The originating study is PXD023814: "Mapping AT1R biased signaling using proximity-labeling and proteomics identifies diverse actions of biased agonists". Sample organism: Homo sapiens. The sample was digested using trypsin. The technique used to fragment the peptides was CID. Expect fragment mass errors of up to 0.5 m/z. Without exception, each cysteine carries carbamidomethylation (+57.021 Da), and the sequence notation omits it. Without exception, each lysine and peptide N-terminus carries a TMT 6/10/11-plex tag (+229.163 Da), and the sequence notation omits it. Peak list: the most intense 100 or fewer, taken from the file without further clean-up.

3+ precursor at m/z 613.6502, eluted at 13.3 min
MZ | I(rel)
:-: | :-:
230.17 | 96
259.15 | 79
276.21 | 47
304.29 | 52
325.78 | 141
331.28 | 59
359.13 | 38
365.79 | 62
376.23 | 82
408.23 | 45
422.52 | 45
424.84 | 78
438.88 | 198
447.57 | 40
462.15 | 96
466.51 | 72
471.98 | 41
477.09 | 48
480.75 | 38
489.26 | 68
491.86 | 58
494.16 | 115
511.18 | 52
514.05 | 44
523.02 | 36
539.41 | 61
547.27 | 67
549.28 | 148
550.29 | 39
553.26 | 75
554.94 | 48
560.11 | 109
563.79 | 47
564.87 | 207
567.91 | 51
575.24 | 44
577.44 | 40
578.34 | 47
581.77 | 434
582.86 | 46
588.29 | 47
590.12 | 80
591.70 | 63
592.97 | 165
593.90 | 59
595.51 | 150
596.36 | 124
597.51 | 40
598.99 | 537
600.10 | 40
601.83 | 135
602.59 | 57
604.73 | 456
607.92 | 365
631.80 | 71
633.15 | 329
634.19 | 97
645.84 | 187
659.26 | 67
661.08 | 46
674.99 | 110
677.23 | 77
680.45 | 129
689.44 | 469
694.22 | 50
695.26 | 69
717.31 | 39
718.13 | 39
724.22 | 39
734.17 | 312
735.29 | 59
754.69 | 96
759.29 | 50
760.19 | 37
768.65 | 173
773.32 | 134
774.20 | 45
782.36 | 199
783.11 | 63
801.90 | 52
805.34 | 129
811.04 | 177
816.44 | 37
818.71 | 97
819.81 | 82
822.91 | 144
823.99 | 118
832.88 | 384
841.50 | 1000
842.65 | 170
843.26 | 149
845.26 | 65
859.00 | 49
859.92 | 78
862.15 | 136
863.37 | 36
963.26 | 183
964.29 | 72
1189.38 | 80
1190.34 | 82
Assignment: TYRPETQGQSWTR (very high, 99%)
Elemental formula: C77[13C]4H124N23[15N]O25 | Calculated mass: 1837.9274 Da | Intensity explained: 40% | Bond coverage: 11 of 12 | Protein match: USP6 N-terminal-like protein (USP6NL, Q92738) | Location: 742-754 | Protein's organism: Homo sapiens | Observed mass: 1837.929 Da | Peptide ends: one end was not made by the enzyme
Annotated peaks: [(325.78, "b3(2+)"), (438.88, "b5(2+)"), (462.15, "y3"), (489.26, "b6(2+)"), (494.16, "b2"), (549.28, "y4"), (550.29, "y4 isotope"), (553.26, "b7(2+)"), (581.77, "b8(2+)"), (595.51, "y10(2+)"), (607.92, "parent-18(3+)"), (633.15, "b3-17"), (634.19, "b3-17 isotope"), (645.84, "b9(2+)"), (677.23, "y5"), (680.45, "b10-18(2+)"), (689.44, "b10(2+)"), (734.17, "y6"), (735.29, "y6 isotope"), (754.69, "y12(2+)"), (773.32, "b11-18(2+)"), (782.36, "b11(2+)"), (832.88, "b12(2+)"), (862.15, "y7"), (963.26, "y8"), (964.29, "y8 isotope"), (1189.38, "y10")]